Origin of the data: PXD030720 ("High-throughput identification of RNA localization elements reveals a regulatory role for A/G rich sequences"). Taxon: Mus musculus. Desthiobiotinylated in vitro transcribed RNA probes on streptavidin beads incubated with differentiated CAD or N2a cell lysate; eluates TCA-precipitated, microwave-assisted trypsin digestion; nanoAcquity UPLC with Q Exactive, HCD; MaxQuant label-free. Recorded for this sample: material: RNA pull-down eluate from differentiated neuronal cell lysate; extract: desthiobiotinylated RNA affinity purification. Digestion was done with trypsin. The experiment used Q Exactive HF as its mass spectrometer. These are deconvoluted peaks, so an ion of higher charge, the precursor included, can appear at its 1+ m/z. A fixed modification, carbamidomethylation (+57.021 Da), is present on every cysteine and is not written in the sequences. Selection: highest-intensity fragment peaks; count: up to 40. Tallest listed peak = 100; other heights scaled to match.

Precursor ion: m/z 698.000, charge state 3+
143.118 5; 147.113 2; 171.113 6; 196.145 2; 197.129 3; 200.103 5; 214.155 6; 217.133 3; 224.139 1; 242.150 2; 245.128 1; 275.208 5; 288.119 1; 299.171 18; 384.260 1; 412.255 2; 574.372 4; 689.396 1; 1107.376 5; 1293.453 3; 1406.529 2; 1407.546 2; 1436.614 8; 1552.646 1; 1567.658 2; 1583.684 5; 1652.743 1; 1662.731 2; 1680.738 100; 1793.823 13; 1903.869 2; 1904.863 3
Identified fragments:
y13+	1680.738
y14+	1793.823
b2+	242.150
b3+	299.171
b4+	412.255
y13-H2O+	1662.731
b2-H2O+	224.139
a2+	214.155
a4+	384.260
internal GL-CO	143.118
internal GL	171.113
Suggested sequence: LQGLM[Oxidation]QEFQKQELEPEE - 35%; else LQGLMQEFQKQELEP[Oxidation]EE - 5%
Observed mass: 2090.978 Da